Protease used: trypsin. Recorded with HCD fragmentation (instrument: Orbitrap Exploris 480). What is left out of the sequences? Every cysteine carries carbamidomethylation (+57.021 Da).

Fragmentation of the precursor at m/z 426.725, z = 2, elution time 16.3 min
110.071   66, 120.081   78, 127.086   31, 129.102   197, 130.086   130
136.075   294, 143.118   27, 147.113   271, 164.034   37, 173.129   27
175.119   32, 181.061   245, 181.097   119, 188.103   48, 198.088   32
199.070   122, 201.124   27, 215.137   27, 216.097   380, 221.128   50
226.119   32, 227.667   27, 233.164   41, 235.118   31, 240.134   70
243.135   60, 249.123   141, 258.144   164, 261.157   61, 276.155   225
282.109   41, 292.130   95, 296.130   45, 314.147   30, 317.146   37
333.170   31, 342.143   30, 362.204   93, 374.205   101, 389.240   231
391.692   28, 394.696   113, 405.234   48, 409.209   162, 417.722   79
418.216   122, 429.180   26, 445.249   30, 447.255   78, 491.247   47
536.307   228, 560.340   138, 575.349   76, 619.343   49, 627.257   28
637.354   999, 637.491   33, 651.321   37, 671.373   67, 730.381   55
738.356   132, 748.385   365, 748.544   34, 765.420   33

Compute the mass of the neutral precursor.
Mass (neutral) 851.435 Da, computed as (m/z − 1.00728) × 2.

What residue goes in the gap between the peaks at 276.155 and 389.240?
Gap 113.085: leucine or isoleucine (L/I), residue mass 113.084.

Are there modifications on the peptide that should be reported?
Nope.

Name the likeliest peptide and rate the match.
SQTFLEK
Reliability: 0.99

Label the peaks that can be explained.
y5	637.35
b2	216.10
y6-NH3	748.39
y1	147.11
y3	389.24
y4	536.31
y2	276.16
y1-H2O	129.10
y2-H2O	258.14
internal-TF	249.12
y1-NH3	130.09
precursor-NH3 2+	418.22
b2-NH3	199.07
y6-H2O 2+	374.21
internal-TFL	362.20
precursor-H2O 2+	417.72
imm. F	120.08
internal-FL	261.16
internal-LE	243.14
internal-TF-CO	221.13
y5-H2O	619.34
a2	188.10
internal-TFLE	491.25
internal-FL-CO	233.16
b3	317.15
y6	765.42
b2-H2O	198.09
internal-LE-CO	215.14

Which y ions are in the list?
y1, y2, y3, y4, y5 and y6.

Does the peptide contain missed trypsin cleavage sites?
No missed sites.

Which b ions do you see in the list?
b2 and b3.